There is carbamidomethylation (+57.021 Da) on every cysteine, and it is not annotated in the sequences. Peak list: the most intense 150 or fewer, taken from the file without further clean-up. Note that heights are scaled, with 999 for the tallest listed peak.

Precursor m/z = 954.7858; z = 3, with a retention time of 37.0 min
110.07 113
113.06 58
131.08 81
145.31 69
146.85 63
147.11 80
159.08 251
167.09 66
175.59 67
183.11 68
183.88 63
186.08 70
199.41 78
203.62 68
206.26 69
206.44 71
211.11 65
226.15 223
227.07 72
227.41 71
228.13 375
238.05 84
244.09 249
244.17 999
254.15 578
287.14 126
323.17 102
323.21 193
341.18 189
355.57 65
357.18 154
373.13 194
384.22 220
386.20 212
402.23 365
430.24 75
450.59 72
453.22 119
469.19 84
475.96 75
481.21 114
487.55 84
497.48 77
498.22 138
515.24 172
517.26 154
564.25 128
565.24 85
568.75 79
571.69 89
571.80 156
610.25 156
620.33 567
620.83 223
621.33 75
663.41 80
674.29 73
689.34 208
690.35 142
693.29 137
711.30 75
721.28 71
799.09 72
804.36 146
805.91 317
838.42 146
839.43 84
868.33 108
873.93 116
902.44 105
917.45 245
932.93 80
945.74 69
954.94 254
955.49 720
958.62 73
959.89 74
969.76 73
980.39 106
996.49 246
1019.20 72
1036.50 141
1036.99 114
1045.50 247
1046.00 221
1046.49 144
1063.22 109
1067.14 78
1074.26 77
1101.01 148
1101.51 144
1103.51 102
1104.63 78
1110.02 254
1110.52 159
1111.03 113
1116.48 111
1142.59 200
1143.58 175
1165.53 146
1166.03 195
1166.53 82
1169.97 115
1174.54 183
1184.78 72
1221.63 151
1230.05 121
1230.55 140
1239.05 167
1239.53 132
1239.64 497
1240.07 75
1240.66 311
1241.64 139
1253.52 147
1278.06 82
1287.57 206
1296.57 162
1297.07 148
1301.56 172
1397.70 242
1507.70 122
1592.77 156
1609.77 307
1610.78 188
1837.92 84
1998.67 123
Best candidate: ASLNEEEGTQGHPDGTPPKLDTAN(deam)GTPK 0.99
Precursor mass error: +1.4 ppm; Cleavages seen: 18 of 27; Source protein: Pro-interleukin-16 (IL16, Q14005); Species: Homo sapiens; Observed mass: 2861.336 Da
Labelled peaks: 110.07 imm. H | 131.08 a2 | 147.11 y1 | 159.08 b2 | 226.15 y2-H2O | 228.13 LN internal | 244.09 NE internal | 244.17 y2 | 254.15 b3-H2O | 287.14 GTQ internal | 323.21 PPK internal | 357.18 LNE internal | 373.13 NEE internal | 384.22 y4-H2O | 386.20 b4 | 402.23 y4 | 498.22 b5-NH3 | 515.24 b5 | 517.26 y5 | 571.80 y11^2 | 620.33 y12^2 | 620.83 y12^2 M+1 | 621.33 y12^2 M+2 | 689.34 y7 | 690.35 y7 M+1 | 804.36 y8 | 873.93 y17^2 | 902.44 y18^2 | 917.45 y9 | 1036.50 y21-H2O^2 | 1045.50 y21^2 | 1046.00 y21^2 M+1 | 1046.49 y21^2 M+2 | 1101.01 y22-H2O^2 | 1101.51 y22-H2O^2 M+1 | 1110.02 y22^2 | 1110.52 y22^2 M+1 | 1111.03 y22^2 M+2 | 1116.48 b11 | 1142.59 y11 | 1143.58 y11 M+1 | 1165.53 y23-H2O^2 | 1166.03 y23-H2O^2 M+1 | 1166.53 y23-H2O^2 M+2 | 1174.54 y23^2 | 1221.63 y12-H2O | 1230.05 y24-H2O^2 | 1230.55 y24-H2O^2 M+1 | 1239.05 y24^2 | 1239.64 y12 | 1253.52 b12 | 1287.57 y25-NH3^2 | 1301.56 b26-NH3^2 | 1397.70 y14 | 1592.77 y16-NH3 | 1609.77 y16 | 1610.78 y16 M+1

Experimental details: Species of origin: Homo sapiens. Conditions of this sample: clinical group: histologically normal; time: adult; material: B cells; extract: basic reversed-phase peptide fractionation; method: basic reversed-phase fractionation, LTQ Orbitrap Elite; fraction: 16. Fragmentation type: HCD.